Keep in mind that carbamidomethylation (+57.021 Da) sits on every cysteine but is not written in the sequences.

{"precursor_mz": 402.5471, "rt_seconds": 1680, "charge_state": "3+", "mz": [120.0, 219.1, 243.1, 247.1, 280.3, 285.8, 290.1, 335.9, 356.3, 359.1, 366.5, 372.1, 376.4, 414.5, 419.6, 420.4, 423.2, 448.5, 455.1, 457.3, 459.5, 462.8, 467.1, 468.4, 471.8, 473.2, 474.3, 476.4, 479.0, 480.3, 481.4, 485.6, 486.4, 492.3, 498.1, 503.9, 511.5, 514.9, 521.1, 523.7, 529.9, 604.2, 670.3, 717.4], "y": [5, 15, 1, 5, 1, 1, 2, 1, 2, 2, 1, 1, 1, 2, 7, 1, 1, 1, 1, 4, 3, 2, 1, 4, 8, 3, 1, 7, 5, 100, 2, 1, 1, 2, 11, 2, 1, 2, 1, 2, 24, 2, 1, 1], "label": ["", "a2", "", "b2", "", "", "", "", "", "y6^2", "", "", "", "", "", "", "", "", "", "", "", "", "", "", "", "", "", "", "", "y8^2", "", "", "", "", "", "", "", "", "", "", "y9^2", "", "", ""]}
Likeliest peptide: FVNQLKGES[+27.9949]R
P(correct): 0.85
Modifications: formylation on S9 | Calculated mass: 1204.6200 Da | Intensity explained: 60% | Cleavages seen: 3 of 9 | Measured neutral mass: 1204.619 Da | Residues the ladder does not order: N3-Q4, L5-R10

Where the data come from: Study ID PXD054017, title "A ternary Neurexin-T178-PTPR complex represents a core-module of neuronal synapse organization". Organisms in this study: Mus musculus and Rattus norvegicus. Sample conditions: material: brain membrane fraction; treatment: affinity purification with anti-NRX3; method: Orbitrap Elite, CID top10. Proteins were subjected to digestion with trypsin. Fragment m/z values are accurate only to about 0.5.